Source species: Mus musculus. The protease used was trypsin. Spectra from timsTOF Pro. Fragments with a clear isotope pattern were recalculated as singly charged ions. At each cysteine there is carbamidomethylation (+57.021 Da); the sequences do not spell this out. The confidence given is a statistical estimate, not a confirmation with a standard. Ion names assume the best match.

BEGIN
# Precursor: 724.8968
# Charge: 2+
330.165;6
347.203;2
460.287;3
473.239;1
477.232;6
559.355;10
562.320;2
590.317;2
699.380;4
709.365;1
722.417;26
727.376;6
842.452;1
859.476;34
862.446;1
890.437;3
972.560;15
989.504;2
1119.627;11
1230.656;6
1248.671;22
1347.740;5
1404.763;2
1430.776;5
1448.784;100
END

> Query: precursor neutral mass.
Take the m/z, subtract 1.00728, multiply what remains by 2, and you get 1447.779 Da.

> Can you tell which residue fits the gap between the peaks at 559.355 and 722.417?
Gap: 163.062 | Match: tyrosine (Y) | Residue mass: 163.063

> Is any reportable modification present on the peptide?
Negative.

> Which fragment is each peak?
330.165: b3
347.203: y3
460.287: y4
477.232: b4
559.355: y5
562.320: a5
590.317: b5
699.380: a6
709.365: b6-H2O
722.417: y6
727.376: b6
842.452: y7-NH3
859.476: y7
862.446: a7
890.437: b7
972.560: y8
989.504: b8
1119.627: y9
1230.656: y10-H2O
1248.671: y10
1347.740: y11
1448.784: prec

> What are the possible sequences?
- TVEFLHYVITAR	0.99